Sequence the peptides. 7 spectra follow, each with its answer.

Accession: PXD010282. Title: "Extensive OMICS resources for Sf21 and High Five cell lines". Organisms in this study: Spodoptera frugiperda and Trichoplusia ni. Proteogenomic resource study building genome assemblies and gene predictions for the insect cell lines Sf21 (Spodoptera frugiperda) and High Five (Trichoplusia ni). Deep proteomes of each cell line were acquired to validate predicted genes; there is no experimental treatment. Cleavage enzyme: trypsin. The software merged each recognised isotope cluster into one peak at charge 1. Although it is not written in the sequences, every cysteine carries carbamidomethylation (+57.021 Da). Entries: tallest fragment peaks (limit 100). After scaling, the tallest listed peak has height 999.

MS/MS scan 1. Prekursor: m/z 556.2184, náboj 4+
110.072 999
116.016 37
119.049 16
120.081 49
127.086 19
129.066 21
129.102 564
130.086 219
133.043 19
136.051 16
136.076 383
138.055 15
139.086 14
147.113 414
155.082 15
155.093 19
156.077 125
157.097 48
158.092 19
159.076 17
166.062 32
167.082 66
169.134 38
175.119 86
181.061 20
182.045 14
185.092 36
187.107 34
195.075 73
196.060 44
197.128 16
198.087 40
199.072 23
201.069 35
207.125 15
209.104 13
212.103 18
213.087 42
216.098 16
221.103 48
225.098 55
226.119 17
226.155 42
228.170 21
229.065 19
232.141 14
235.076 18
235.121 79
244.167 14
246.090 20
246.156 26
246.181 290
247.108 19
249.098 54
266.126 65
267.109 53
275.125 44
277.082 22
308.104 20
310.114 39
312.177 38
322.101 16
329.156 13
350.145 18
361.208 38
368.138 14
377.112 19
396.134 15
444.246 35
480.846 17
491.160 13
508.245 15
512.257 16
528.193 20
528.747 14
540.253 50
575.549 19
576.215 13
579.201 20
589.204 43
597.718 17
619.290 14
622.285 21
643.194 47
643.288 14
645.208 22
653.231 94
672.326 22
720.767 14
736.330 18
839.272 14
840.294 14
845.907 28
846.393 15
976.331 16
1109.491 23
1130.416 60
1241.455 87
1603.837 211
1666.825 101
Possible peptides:
1. EM[Oxidation]HSCMEHHQYNNM[Oxidation]DVK (confidence 85%)
PTMs: oxidation on M2 and oxidation on M14
Mass error: -0.0 ppm
Intensity explained: 61%
Residues whose order the peaks leave open: E1-M2, H3-Y11
Peak annotations: 147.113 -> y1, 246.181 -> y2, 361.208 -> y3, 508.245 -> y4, 622.285 -> y5, 736.330 -> y6, 277.082 -> b2, 129.102 -> y1-H2O, 130.086 -> y1-NH3, 228.170 -> y2-H2O, 444.246 -> y4-CH4SO, 672.326 -> y6-CH4SO, 213.087 -> b2-CH4SO, 350.145 -> b3-CH4SO, 396.134 -> b3-H2O, 643.194 -> b5-H2O, 322.101 -> b5-H2O++, 589.204 -> b9-H2O++, 653.231 -> b10-H2O++, 225.098 -> internal HS, 249.098 -> internal EH-H2O, 266.126 -> internal HQ, 267.109 -> internal EH, 275.125 -> internal HH, 377.112 -> internal NM[Oxidation]D, 110.072 -> imm. H, 133.043 -> imm. C(cam), 136.076 -> imm. Y

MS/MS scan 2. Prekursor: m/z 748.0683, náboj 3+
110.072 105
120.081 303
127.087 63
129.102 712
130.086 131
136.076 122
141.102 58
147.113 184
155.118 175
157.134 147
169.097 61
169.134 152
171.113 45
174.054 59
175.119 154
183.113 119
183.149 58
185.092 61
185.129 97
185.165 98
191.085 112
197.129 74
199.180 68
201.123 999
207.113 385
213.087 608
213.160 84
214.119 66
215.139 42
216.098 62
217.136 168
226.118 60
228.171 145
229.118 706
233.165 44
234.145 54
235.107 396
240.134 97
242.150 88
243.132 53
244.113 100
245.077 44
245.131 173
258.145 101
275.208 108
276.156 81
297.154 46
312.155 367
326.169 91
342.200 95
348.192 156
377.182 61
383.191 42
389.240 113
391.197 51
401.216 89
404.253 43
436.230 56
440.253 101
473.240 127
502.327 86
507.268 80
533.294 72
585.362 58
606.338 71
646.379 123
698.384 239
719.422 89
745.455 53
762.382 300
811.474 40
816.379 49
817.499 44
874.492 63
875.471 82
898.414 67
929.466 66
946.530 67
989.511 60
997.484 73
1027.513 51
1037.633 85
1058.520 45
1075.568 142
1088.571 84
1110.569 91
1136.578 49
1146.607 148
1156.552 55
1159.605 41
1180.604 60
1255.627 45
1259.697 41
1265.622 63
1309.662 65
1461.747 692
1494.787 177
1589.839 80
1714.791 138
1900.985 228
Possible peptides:
1. DIIPDVKPVEFDEVIEEKK (confidence 99%)
PTMs: none
Mass error: +2.2 ppm
Intensity explained: 41%
Residues whose order the peaks leave open: D1-I2, P4-V6, P8-V9
Peak annotations: 147.113 -> y1, 275.208 -> y2, 404.253 -> y3, 533.294 -> y4, 646.379 -> y5, 745.455 -> y6, 874.492 -> y7, 989.511 -> y8, 1136.578 -> y9, 1265.622 -> y10, 1461.747 -> y12, 1589.839 -> y13, 1900.985 -> y16, 229.118 -> b2, 342.200 -> b3, 129.102 -> y1-H2O, 130.086 -> y1-NH3, 258.145 -> y4-H2O++, 201.123 -> a2, 312.155 -> internal PDV, 326.169 -> internal IPD, 440.253 -> internal PDVK, 473.240 -> internal PVEF, 120.081 -> imm. F

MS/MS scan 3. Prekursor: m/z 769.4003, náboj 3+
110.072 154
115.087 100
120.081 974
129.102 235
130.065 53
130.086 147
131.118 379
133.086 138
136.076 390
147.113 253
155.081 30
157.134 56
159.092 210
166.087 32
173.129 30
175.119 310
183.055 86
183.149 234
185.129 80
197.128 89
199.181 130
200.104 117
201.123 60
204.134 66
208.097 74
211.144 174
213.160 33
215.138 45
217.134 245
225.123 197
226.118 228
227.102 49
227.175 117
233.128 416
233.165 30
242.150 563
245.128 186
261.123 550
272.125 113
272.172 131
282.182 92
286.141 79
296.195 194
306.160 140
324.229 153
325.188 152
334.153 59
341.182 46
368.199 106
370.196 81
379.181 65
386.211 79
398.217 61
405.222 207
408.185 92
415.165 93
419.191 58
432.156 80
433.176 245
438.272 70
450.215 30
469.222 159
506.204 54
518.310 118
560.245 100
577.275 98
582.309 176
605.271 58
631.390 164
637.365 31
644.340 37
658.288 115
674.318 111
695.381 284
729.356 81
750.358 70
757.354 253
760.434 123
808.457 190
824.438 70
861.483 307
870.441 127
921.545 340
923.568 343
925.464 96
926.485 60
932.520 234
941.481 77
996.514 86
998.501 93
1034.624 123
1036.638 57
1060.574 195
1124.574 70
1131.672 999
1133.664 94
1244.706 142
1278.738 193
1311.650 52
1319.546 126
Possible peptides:
1. LQPSTM[Oxidation]PQVLAQATEILFM[Oxidation]R (confidence 99%)
PTMs: oxidation on M6 and oxidation on M19
Mass error: -0.8 ppm
Intensity explained: 34%
Residues whose order the peaks leave open: L1-Q2, P3-M6, P7-V9, L10-A11, F18-M19
Peak annotations: 175.119 -> y1, 469.222 -> y3, 582.309 -> y4, 695.381 -> y5, 824.438 -> y6, 925.464 -> y7, 996.514 -> y8, 1124.574 -> y9, 242.150 -> b2, 674.318 -> b6, 998.501 -> b9, 405.222 -> y3-CH4SO, 518.310 -> y4-CH4SO, 631.390 -> y5-CH4SO, 760.434 -> y6-CH4SO, 861.483 -> y7-CH4SO, 932.520 -> y8-CH4SO, 1060.574 -> y9-CH4SO, 1244.706 -> y11-CH4SO, 225.123 -> b2-NH3, 286.141 -> internal PST, 325.188 -> internal PQV, 433.176 -> internal PSTM[Oxidation], 438.272 -> internal PQVL, 637.365 -> internal PQVLAQ, 658.288 -> internal PSTM[Oxidation]PQ, 120.081 -> imm. F

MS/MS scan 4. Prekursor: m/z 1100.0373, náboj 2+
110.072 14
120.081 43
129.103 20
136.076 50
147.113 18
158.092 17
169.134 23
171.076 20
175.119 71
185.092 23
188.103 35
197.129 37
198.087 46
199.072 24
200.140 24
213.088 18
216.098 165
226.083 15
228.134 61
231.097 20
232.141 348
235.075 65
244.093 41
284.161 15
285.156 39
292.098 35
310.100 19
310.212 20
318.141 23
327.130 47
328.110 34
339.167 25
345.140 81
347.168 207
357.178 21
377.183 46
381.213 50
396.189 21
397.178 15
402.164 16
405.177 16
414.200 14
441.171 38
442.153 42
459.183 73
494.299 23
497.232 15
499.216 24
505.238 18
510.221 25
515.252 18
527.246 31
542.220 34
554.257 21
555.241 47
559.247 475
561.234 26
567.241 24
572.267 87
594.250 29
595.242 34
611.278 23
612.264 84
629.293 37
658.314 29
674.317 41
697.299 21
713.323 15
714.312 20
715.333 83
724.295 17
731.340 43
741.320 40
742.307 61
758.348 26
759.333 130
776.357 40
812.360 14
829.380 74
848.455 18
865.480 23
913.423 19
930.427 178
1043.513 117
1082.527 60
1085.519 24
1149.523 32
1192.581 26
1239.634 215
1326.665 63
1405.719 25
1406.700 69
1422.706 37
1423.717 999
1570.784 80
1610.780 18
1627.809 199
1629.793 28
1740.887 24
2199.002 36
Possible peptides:
1. NTENLGFPSPVITNGVPDDGR (confidence 99%)
PTMs: none
Mass error: -0.1 ppm
Intensity explained: 80%
Residues whose order the peaks leave open: N1-T2, P10-V11, P17-D18
Peak annotations: 175.119 -> y1, 232.141 -> y2, 347.168 -> y3, 559.247 -> y5, 658.314 -> y6, 715.333 -> y7, 829.380 -> y8, 930.427 -> y9, 1043.513 -> y10, 1239.634 -> y12, 1326.665 -> y13, 1423.717 -> y14, 1570.784 -> y15, 1627.809 -> y16, 1740.887 -> y17, 216.098 -> b2, 345.140 -> b3, 459.183 -> b4, 572.267 -> b5, 629.293 -> b6, 776.357 -> b7, 158.092 -> y1-NH3, 542.220 -> y5-NH3, 812.360 -> y8-NH3, 1405.719 -> y14-H2O, 1406.700 -> y14-NH3, 1610.780 -> y16-NH3, 198.087 -> b2-H2O, 199.072 -> b2-NH3, 327.130 -> b3-H2O, 441.171 -> b4-H2O, 442.153 -> b4-NH3, 554.257 -> b5-H2O, 555.241 -> b5-NH3, 611.278 -> b6-H2O, 612.264 -> b6-NH3, 758.348 -> b7-H2O, 759.333 -> b7-NH3, 188.103 -> a2, 169.134 -> internal PV-CO, 185.092 -> internal PS, 197.129 -> internal PV, 200.140 -> internal NL-CO, 213.088 -> internal PD, 226.083 -> internal EN-H2O, 228.134 -> internal NL, 231.097 -> internal TE, 244.093 -> internal EN, 284.161 -> internal SPV, 285.156 -> internal NLG, 310.212 -> internal PVI, 339.167 -> internal ENL-H2O, 357.178 -> internal ENL, 381.213 -> internal PSPV, 414.200 -> internal ENLG, 494.299 -> internal PSPVI, 120.081 -> imm. F

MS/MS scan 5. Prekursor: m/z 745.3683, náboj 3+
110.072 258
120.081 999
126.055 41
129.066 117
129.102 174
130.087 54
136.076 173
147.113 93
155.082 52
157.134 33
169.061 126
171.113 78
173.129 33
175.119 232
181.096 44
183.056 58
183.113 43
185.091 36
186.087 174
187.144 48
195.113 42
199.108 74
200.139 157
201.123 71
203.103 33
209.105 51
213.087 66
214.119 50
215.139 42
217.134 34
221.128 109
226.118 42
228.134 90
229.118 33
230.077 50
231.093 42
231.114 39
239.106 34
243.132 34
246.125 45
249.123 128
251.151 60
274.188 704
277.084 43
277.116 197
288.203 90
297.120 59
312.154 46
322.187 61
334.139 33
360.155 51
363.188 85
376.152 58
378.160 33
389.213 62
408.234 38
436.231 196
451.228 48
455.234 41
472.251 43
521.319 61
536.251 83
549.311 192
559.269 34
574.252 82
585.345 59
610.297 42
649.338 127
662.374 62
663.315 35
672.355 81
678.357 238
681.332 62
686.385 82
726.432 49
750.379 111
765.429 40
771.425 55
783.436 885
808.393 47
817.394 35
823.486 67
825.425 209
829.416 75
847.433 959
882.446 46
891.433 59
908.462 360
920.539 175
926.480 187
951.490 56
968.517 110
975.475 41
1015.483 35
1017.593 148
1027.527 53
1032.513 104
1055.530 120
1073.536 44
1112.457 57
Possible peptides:
1. NIAHLEFTFEGQPTLM[Oxidation]DVR (confidence 99%)
PTMs: oxidation on M16
Mass error: -0.3 ppm
Intensity explained: 73%
Residues whose order the peaks leave open: N1-I2, A3-H4, G11-Q12
Peak annotations: 175.119 -> y1, 274.188 -> y2, 389.213 -> y3, 195.113 -> y3++, 536.251 -> y4, 649.338 -> y5, 750.379 -> y6, 847.433 -> y7, 1032.513 -> y9, 228.134 -> b2, 436.231 -> b4, 549.311 -> b5, 678.357 -> b6, 825.425 -> b7, 926.480 -> b8, 1073.536 -> b9, 472.251 -> y4-CH4SO, 686.385 -> y6-CH4SO, 783.436 -> y7-CH4SO, 829.416 -> y7-H2O, 968.517 -> y9-CH4SO, 1015.483 -> y9-NH3, 891.433 -> y15-NH3++, 808.393 -> b7-NH3, 908.462 -> b8-H2O, 1055.530 -> b9-H2O, 200.139 -> a2, 408.234 -> a4, 521.319 -> a5, 171.113 -> internal PT-CO, 181.096 -> internal PT-H2O, 186.087 -> internal GQ, 187.144 -> internal TL-CO, 199.108 -> internal PT, 209.105 -> internal AH, 215.139 -> internal TL, 221.128 -> internal FT-CO, 226.118 -> internal QP, 231.114 -> internal FT-H2O, 243.132 -> internal LE, 249.123 -> internal FT, 251.151 -> internal HL, 277.116 -> internal EF, 322.187 -> internal IAH, 334.139 -> internal FEG, 376.152 -> internal LM[Oxidation]D, 451.228 -> internal AHLE, 574.252 -> internal PTLM[Oxidation]D, 110.072 -> imm. H, 120.081 -> imm. F

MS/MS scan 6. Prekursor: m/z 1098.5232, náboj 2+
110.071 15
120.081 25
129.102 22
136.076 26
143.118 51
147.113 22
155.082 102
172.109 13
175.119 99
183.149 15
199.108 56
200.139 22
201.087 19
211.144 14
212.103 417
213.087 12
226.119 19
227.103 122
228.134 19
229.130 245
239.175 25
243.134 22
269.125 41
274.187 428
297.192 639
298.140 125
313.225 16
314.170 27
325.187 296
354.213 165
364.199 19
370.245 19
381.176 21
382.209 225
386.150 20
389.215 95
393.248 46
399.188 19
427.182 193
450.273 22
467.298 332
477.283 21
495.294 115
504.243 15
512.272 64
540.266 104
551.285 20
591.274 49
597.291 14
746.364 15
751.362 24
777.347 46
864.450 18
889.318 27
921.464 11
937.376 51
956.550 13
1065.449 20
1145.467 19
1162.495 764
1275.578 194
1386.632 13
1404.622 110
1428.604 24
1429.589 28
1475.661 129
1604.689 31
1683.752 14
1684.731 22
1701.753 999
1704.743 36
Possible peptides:
1. GLPGGIPEAELPQCWSDDVR (confidence 99%)
PTMs: only the fixed ones
Mass error: +0.1 ppm
Intensity explained: 88%
Residues whose order the peaks leave open: G1-G4
Peak annotations: 175.119 -> y1, 274.187 -> y2, 389.215 -> y3, 504.243 -> y4, 591.274 -> y5, 777.347 -> y6, 937.376 -> y7, 1065.449 -> y8, 1162.495 -> y9, 1275.578 -> y10, 1404.622 -> y11, 1475.661 -> y12, 1604.689 -> y13, 1701.753 -> y14, 325.187 -> b4, 382.209 -> b5, 495.294 -> b6, 921.464 -> b10, 1145.467 -> y9-NH3, 1683.752 -> y14-H2O, 1684.731 -> y14-NH3, 364.199 -> b5-H2O, 477.283 -> b6-H2O, 143.118 -> a2, 297.192 -> a4, 354.213 -> a5, 467.298 -> a6, 155.082 -> internal PG, 183.149 -> internal LP-CO, 199.108 -> internal PE-CO, 201.087 -> internal EA, 211.144 -> internal LP, 212.103 -> internal PGG, 226.119 -> internal PQ, 227.103 -> internal PE, 228.134 -> internal GGI, 243.134 -> internal EL, 298.140 -> internal PEA, 314.170 -> internal AEL, 386.150 -> internal PQC, 427.182 -> internal PEAE, 540.266 -> internal PEAEL, 551.285 -> internal PGGIPE

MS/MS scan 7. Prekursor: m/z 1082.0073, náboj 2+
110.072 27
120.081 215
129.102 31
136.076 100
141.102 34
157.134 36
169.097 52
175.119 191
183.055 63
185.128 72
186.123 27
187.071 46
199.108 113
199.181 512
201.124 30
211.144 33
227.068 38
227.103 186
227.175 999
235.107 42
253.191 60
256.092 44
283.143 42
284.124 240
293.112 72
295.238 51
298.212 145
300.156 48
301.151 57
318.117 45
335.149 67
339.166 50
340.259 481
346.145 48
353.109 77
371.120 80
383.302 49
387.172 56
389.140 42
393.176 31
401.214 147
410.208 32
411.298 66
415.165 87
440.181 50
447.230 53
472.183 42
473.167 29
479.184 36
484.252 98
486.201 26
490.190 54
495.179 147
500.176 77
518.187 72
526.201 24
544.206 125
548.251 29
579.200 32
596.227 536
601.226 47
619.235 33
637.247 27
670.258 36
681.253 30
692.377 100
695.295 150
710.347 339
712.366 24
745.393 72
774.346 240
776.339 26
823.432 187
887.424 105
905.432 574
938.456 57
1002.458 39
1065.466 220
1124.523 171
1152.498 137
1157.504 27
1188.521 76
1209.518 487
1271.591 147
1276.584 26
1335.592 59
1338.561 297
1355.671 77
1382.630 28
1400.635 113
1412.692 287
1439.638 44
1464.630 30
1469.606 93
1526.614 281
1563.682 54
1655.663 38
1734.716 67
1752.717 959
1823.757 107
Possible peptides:
1. LILAPEGMEGSCPLVTCCR (confidence 99%)
PTMs: only the fixed ones
Mass error: +0.4 ppm
Intensity explained: 64%
Residues whose order the peaks leave open: P13-L14
Peak annotations: 175.119 -> y1, 335.149 -> y2, 495.179 -> y3, 596.227 -> y4, 695.295 -> y5, 905.432 -> y7, 1065.466 -> y8, 1152.498 -> y9, 1209.518 -> y10, 1338.561 -> y11, 1469.606 -> y12, 1526.614 -> y13, 1655.663 -> y14, 1752.717 -> y15, 1823.757 -> y16, 227.175 -> b2, 340.259 -> b3, 411.298 -> b4, 579.200 -> y4-NH3, 887.424 -> y7-H2O, 1734.716 -> y15-H2O, 199.181 -> a2, 383.302 -> a4, 141.102 -> internal AP-CO, 157.134 -> internal LA-CO, 169.097 -> internal AP, 185.128 -> internal LA, 187.071 -> internal EG, 199.108 -> internal PE-CO, 201.124 -> internal VT, 211.144 -> internal PL, 227.103 -> internal PE, 284.124 -> internal PEG, 298.212 -> internal ILA, 415.165 -> internal PEGM, 544.206 -> internal PEGME, 601.226 -> internal PEGMEG